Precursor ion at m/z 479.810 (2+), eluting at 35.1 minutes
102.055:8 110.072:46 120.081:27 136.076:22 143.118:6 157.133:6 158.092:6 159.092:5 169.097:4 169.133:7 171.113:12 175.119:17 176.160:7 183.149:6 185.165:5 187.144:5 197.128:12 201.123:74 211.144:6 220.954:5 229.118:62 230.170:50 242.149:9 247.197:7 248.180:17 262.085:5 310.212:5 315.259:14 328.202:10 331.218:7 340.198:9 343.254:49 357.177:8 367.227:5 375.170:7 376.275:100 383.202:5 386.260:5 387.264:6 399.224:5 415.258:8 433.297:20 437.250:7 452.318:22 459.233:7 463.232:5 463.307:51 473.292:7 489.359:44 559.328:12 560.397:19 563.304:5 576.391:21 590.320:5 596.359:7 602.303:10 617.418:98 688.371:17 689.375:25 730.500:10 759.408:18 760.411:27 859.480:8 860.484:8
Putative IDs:
* DLIGAIK(tmt) [very high, 99%]
Modified residues: a TMT 6/10/11-plex tag on K7
Molecular formula: C41[13C]4H80N9[15N]O12
Bond coverage: 5 of 6
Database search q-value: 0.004
Protein match: Redox-sensing transcriptional repressor Rex (rex, A0A6P1ZL15)
Residues: 77-83
Order not fixed by the main ion series: D1-L2
Fragment ions:
m/z 376.28: y1
m/z 489.36: y2
m/z 560.40: y3
m/z 617.42: y4
m/z 730.50: y5
m/z 229.12: b2
m/z 399.22: b4
m/z 201.12: a2
m/z 242.15: internal IGA
m/z 230.17: intact tag

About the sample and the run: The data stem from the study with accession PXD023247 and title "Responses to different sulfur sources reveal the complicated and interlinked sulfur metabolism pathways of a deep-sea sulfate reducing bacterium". Taxon: Oceanidesulfovibrio marinus. Sample conditions: run type: fraction series; strain: CS1; material: cells. Digested with trypsin. Instrument: Q Exactive Plus, HCD.